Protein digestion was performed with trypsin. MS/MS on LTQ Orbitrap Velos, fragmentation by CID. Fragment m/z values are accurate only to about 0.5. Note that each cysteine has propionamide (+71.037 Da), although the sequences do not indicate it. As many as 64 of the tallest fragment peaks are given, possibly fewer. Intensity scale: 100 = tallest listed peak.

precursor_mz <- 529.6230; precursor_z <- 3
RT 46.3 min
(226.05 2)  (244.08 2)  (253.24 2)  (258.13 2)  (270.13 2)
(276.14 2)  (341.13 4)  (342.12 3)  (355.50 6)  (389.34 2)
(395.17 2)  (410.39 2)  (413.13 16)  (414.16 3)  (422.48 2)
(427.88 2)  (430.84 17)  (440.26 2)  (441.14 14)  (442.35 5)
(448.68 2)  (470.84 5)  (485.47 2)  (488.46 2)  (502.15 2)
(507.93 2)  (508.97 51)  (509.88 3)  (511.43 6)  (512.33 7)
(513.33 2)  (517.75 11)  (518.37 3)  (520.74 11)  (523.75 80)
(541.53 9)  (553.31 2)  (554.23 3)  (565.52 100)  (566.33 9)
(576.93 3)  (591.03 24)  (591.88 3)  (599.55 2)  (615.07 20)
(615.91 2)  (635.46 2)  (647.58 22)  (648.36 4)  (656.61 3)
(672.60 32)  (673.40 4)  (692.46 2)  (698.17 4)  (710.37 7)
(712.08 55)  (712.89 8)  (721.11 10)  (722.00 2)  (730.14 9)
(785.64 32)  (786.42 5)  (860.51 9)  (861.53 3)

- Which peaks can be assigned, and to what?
  860.51 y7, 430.84 y7++, 508.97 y8++, 565.52 y9++, 615.07 y10++, 672.60 y11++, 730.14 y12++, 413.13 b7++, 656.61 b11++, 258.13 y2-H2O, 341.13 b3-H2O, 440.26 b4-H2O, 441.14 b4-NH3, 554.23 b5-NH3, 541.53 b9-H2O++, 591.03 b10-H2O++, 647.58 b11-H2O++, 712.08 b12-H2O++, 721.11 b12++ or y12-H2O++, 523.75 precursor-H2O+++, 861.53 y7 isotope

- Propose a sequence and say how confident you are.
  QDDVLRPQFVIEK (high)

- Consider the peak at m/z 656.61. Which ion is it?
  The signal at m/z 656.61 corresponds to b11++, namely the first 11 residues (QDDVLRPQFVI), charge 2+.

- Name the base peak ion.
  m/z 565.52 is y9++: the last 9 residues (LRPQFVIEK), charge 2+.

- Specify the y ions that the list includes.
  y7, y8, y9, y10, y11 and y12.